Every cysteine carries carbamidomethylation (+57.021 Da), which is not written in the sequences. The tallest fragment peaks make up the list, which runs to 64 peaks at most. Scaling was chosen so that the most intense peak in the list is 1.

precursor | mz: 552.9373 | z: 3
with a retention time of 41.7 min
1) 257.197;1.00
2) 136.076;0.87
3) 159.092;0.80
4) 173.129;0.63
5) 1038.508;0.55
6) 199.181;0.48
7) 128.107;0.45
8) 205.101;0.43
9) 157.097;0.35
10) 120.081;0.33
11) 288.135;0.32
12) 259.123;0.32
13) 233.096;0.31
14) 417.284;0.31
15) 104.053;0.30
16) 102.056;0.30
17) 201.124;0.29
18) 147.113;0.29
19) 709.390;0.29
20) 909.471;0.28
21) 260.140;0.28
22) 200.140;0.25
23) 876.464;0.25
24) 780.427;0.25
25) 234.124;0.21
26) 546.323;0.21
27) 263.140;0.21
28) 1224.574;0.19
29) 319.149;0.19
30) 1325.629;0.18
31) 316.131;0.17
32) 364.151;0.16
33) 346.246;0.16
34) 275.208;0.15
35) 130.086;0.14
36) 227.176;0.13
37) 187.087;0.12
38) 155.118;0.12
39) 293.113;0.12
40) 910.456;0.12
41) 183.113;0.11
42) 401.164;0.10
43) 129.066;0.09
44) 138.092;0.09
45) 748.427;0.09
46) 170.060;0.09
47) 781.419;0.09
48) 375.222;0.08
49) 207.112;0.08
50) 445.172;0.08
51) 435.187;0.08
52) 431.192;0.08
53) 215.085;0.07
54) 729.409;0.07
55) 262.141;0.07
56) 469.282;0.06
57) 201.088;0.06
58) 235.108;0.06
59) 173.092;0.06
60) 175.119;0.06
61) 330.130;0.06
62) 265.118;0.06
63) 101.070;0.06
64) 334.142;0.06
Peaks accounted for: 102.056 [imm(E)] | 104.053 [imm(M)] | 130.086 [y1-NH3] | 136.076 [imm(Y)] | 147.113 [y1] | 159.092 [imm(W)] | 173.092 [internal-EA-CO] | 173.129 [a2] | 183.113 [b2-H2O] | 200.140 [internal-AK] | 201.088 [internal-EA] | 201.124 [b2] | 205.101 [internal-TM-CO] | 207.112 [internal-AY-CO] | 215.085 [internal-TM-H2O] | 233.096 [internal-TM] | 235.108 [internal-AY] | 257.197 [y2-H2O] | 260.140 [internal-TW-CO] | 265.118 [internal-YE-CO] | 275.208 [y2] | 288.135 [internal-TW] | 293.113 [internal-YE] | 316.131 [internal-WE] | 330.130 [internal-EEA] | 334.142 [internal-TMT] | 346.246 [y3] | 364.151 [internal-EAY] | 417.284 [y4] | 435.187 [internal-AYEA] | 445.172 [internal-WEE] | 546.323 [y5] | 709.390 [y6] | 780.427 [y7] | 909.471 [y8] | 1038.508 [y9] | 1224.574 [y10] | 1325.629 [y11]
Candidate peptides:
  VTMTWEEAYEAAKK, 0.99
Modified residues: none
Explained intensity: 70%
Bond coverage: 12 of 13
Protein: Malate dehydrogenase (TPE_1890, S6A8T0)

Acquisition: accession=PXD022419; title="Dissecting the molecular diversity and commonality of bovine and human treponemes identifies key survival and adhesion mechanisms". Proteolysis: trypsin. Instrument = Q Exactive.